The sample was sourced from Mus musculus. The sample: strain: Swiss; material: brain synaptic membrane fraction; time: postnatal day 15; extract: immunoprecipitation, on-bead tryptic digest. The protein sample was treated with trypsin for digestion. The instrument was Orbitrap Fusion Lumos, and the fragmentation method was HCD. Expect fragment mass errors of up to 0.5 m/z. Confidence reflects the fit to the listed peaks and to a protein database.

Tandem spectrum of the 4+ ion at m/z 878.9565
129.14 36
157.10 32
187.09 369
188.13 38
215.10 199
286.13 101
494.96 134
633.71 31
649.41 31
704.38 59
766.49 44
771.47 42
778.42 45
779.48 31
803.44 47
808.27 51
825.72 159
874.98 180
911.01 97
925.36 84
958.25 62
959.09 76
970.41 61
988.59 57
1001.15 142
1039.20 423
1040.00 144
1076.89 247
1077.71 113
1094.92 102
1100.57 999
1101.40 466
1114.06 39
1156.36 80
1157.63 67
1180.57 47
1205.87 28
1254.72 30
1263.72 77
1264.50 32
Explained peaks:
y5 649.41
y6 778.42
y8 988.59
y8^2+ 494.96
y13^2+ 766.49
y23^3+ 925.36
y24^3+ 958.25
y25^3+ 1001.15
y26^3+ 1039.20
y27^3+ 1076.89
y28^3+ 1100.57
b2 215.10
b3 286.13
b21^2+ 1205.87
y1-H2O 157.10
y8-H2O 970.41
a2 187.09
Sequences that fit: {"TIALNQVEDVRTVLEHYALEDDPLEAFKQR": "strong"}
Modified residues: none; Elemental formula: C155H246N42O51; Calculated monoisotopic mass: 3511.7947 Da; Mass error: +0.6 ppm; Intensity explained: 60%; Backbone bonds with an ion: 11 of 29; Source protein: Mitochondrial import inner membrane translocase subunit TIM50 (Timm50, Q9D880); Protein positions: 285-314; Protein's organism: Mus musculus; Neutral mass: 3511.797 Da; Order taken from the database: T1-I2, E8-Y17, A18-D21, P23-L24, A26-R30